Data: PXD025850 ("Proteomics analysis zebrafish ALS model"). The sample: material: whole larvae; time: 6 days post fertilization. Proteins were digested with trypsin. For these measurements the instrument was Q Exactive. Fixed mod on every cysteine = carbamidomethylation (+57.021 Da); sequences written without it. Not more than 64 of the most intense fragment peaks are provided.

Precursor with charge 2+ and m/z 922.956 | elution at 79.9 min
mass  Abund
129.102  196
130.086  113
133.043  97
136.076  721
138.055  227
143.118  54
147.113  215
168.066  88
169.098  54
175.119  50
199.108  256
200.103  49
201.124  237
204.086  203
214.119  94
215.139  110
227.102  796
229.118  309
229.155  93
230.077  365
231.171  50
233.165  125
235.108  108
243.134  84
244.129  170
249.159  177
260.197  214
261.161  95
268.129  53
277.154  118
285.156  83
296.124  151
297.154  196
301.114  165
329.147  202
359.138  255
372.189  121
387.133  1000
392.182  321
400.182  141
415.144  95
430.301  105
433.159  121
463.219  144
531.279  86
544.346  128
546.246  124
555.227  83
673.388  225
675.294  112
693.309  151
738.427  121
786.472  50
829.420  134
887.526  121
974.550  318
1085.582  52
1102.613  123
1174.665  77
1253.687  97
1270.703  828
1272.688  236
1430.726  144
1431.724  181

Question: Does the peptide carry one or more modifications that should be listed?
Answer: No reportable modification.

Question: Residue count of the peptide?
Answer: A total of 17 residues.

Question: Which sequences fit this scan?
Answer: TSPECPAQSTIENGLLK, 0.99

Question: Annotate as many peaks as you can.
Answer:
147.113 y1 +K
260.197 y2 +L
430.301 y4 +GL
544.346 y5 +N
673.388 y6 +E
786.472 y7 +I
887.526 y8 +T
974.550 y9 +S
1102.613 y10 +Q
1270.703 y12 +PA
1430.726 y13 +C
129.102 y1-H2O
130.086 y1-NH3
1085.582 y10-NH3
1253.687 y12-NH3
268.129 b3-H2O
285.156 NGL internal
297.154 PAQ internal
301.114 ENG internal
387.133 PEC internal
555.227 PECPA internal
133.043 C(cam) immonium
1431.724 y13 iso1

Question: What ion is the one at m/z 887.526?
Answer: The ion y8 accounts for m/z 887.526: the last 8 residues (TIENGLLK), charge 1+.